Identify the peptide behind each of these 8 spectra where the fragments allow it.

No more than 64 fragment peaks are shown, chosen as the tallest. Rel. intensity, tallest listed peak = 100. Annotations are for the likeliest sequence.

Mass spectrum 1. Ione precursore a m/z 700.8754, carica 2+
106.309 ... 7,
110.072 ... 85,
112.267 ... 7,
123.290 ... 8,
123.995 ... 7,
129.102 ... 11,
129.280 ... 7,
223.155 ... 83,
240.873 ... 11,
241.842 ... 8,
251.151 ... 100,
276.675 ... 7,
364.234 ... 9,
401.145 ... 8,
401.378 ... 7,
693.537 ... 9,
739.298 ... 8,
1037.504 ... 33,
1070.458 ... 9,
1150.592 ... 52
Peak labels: b2 251.151, imm(H) 110.072, a2 223.155, y9 1150.592, y8 1037.504, y1-H2O 129.102, b3 364.234
Peptide call: HLLFSANRWEK, probability 0.60; something unlisted, probability 0.40

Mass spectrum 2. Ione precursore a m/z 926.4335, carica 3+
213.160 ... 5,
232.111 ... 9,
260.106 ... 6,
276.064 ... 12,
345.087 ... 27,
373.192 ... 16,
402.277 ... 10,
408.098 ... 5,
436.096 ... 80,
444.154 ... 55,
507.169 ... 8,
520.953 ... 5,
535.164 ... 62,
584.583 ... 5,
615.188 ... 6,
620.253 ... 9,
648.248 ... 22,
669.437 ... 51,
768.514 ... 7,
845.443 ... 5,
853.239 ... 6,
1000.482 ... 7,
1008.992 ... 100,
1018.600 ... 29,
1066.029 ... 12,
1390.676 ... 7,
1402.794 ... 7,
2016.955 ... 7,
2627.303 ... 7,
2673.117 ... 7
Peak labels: y19^2 1008.992, b3 436.096, b4 535.164, y6 669.437, y9 1018.600, b5 648.248, C(cam)VI internal 373.192, b2 276.064, y3 402.277, a5 620.253, C(cam)V-CO internal 232.111, a4 507.169, y19-NH3^2 1000.482, y7 768.514, y13 1402.794, y19 2016.955, C(cam)V internal 260.106, PDDGDD internal 615.188, y16^2 845.443, a3 408.098, VI internal 213.160
Peptide call: C(cam)DC(cam)VIIPDDGDDNGNVSYVGPIVRK, probability 0.90
Backbone bonds with an ion: 11 of 24 | Organism: Nitrososphaera viennensis

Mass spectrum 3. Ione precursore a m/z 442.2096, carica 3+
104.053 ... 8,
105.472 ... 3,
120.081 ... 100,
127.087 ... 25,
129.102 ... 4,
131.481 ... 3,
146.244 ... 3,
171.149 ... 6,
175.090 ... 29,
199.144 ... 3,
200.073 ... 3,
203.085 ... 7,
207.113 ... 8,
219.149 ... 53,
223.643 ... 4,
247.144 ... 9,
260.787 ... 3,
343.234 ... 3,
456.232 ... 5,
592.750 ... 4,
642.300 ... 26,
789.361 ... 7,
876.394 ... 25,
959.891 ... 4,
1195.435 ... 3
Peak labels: imm(F) 120.081, a2 219.149, AM-CO internal 175.090, y6 642.300, y8 876.394, b2 247.144, imm(M) 104.053, AM internal 203.085, y7 789.361, y4 456.232
Peptide call: FVAMSFGESHGR, probability 0.90
Backbone bonds with an ion: 5 of 11 | Organism: Nitrososphaera viennensis

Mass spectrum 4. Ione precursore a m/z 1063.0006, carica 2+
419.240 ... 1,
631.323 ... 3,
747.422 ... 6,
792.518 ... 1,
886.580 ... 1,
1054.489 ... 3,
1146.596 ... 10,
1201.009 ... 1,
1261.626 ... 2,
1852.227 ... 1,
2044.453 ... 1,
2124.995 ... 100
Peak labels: precursor 2124.995, y10 1146.596, y6 747.422, precursor-NH3^2 1054.489, y11^2 631.323, y11 1261.626, y3 419.240
Peptide call: TAGYQVEDDAVNDTARFPR, probability 0.60; something unlisted, probability 0.40

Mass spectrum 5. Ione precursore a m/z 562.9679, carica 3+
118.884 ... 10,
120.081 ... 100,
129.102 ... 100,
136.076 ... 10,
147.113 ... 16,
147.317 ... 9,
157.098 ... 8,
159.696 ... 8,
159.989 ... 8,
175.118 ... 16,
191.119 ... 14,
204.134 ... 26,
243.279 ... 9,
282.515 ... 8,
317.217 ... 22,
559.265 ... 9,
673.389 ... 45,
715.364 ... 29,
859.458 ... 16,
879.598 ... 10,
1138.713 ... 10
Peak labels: a2 129.102, y6 673.389, b7 715.364, y2 204.134, y3 317.217, y8 859.458, y1 147.113, b2 157.098
Peptide call: GVTKDVDLGEVQEIGK, probability 0.90
Backbone bonds with an ion: 7 of 15 | Organism: Nitrososphaera viennensis

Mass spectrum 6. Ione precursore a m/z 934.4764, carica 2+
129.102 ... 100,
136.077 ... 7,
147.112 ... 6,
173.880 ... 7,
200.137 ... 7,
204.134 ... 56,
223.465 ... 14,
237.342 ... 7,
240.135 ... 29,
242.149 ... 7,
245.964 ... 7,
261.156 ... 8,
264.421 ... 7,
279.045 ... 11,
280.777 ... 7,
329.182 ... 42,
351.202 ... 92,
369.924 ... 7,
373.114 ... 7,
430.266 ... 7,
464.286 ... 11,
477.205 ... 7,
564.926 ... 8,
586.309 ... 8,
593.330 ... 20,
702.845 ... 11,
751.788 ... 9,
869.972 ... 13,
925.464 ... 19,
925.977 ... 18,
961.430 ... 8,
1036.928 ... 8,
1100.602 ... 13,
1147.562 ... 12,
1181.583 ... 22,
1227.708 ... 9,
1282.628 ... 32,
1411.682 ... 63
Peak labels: y1-H2O 129.102, y3 351.202, y12 1411.682, y2 204.134, b3 329.182, y11 1282.628, b2-H2O 240.135, y10 1181.583, y5 593.330, precursor-H2O^2 925.464, precursor-NH3^2 925.977, y15^2 869.972, b10 1147.562, y4 464.286, b12^2 702.845, b5 586.309, LQ internal 242.149, y1 147.112
Peptide call: EKAKETTDMLQEIFGK, probability 0.99
Backbone bonds with an ion: 11 of 15 | Organism: Nitrososphaera viennensis

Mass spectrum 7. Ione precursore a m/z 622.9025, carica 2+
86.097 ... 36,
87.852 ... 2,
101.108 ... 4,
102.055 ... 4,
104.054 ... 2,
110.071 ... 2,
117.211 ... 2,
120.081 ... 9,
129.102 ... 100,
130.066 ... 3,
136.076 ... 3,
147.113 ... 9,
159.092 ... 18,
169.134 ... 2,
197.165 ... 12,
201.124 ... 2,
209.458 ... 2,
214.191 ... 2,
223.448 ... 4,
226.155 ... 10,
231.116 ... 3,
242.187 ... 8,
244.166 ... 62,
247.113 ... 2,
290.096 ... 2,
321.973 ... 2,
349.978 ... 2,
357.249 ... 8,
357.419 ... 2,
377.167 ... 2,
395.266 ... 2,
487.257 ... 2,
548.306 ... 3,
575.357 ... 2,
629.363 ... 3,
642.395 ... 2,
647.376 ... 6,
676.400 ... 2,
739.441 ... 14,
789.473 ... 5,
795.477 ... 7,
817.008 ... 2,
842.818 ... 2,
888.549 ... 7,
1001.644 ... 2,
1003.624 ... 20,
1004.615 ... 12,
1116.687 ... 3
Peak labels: y1-H2O 129.102, y2 244.166, imm(L/I) 86.097, y9 1003.624, y2-H2O 226.155, imm(F) 120.081, y1 147.113, b2 242.187, y3 357.249, b8 888.549, b7 789.473, a1 101.108, y10 1116.687, b9 1001.644, b6 676.400, IS internal 201.124, a2 214.191
Peptide call: KISFSLIVLPK, probability 0.99
Backbone bonds with an ion: 7 of 10 | Organism: Nitrososphaera viennensis

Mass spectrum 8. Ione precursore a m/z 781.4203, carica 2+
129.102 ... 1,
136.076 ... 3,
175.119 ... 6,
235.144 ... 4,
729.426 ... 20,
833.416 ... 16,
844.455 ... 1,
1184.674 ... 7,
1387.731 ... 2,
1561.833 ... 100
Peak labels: precursor 1561.833, y7 729.426, b7 833.416, y11 1184.674, y1 175.119, a2 235.144, imm(Y) 136.076, b13 1387.731, y8 844.455
Peptide call: YVDALRDPSSGILR, probability 0.90
Backbone bonds with an ion: 4 of 13 | Organism: Nitrososphaera viennensis

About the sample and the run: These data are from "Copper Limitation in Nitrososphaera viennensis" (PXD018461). The specimen is from Nitrososphaera viennensis EN76. The digest was prepared with trypsin. Run on Q Exactive Plus. Fragments with a clear isotope pattern were recalculated as singly charged ions.